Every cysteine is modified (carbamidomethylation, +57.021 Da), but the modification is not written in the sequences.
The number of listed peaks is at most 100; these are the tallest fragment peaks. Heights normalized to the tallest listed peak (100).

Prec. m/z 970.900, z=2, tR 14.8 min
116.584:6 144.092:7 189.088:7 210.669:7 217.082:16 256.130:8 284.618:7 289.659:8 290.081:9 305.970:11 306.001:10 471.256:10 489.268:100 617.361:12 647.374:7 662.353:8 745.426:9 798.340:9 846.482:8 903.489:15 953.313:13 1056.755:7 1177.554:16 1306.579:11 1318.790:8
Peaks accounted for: 189.088 = a2, 217.082 = b2, 256.130 = internal PGT, 290.081 = internal EC, 471.256 = y5-H2O, 489.268 = y5, 617.361 = y6, 745.426 = y8, 798.340 = y15²⁺, 846.482 = y9, 903.489 = y10, 1177.554 = y12
Match: SEECEECNGTGAKPGTSK (prob. 90%)
Modified residues: only the fixed ones
Formula: C74H121N23O34S2
Matched intensity: 67%
Backbone bonds with an ion: 8 of 17
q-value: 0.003
From protein: Chaperone protein DnaJ (dnaJ, Q182E7)
Taxon: Clostridioides difficile
Precursor neutral mass: 1939.785 Da
Residues whose order the peaks leave open: S1-E2, C4-E6, C7-N8, G11-A12, P14-K18

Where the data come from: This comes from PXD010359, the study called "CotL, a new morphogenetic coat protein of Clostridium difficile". Derived from Clostridioides difficile 630. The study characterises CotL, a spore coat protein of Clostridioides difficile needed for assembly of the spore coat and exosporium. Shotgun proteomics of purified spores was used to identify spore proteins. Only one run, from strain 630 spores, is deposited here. Enzyme: trypsin. Fragmentation by HCD; spectra measured on Q Exactive HF.